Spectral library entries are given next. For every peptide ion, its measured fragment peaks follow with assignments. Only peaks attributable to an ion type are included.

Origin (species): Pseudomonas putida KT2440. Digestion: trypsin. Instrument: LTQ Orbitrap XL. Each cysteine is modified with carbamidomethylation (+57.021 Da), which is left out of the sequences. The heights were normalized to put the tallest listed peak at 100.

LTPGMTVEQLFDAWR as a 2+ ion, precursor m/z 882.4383
155.081 = 22 "int PG"
159.091 = 20 "W immonium"
175.119 = 51 "y1"
286.120 = 6 "int PGM"
432.234 = 13 "y3"
694.332 = 12 "y5"
775.376 = 100 "y13++"
807.408 = 11 "y6"
935.466 = 6 "y7"
1064.510 = 63 "y8"
1163.572 = 20 "y9"
1264.646 = 35 "y10"
1549.759 = 18 "y13"
Chance of being right: 99%

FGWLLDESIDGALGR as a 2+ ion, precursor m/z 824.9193
120.081 = 40 "F immonium"
159.091 = 100 "W immonium"
175.119 = 9 "y1"
232.139 = 4 "y2"
391.177 = 58 "b3"
473.282 = 28 "y5"
476.262 = 4 "a4"
504.260 = 10 "b4"
588.311 = 15 "y6"
788.428 = 17 "y8"
917.465 = 23 "y9"
1032.497 = 73 "y10"
1145.575 = 67 "y11"
1258.656 = 17 "y12"
Chance of being right: 99%

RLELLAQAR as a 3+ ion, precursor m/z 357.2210
84.045 = 1 "E-H2O immonium"
86.097 = 100 "L/I immonium"
101.071 = 5 "Q immonium"
175.119 = 12 "y1"
246.156 = 4 "y2"
374.215 = 8 "y3"
399.234 = 22 "b3"
445.250 = 30 "y4"
484.325 = 4 "a4"
512.319 = 27 "b4"
625.399 = 5 "b5"
Chance of being right: 99%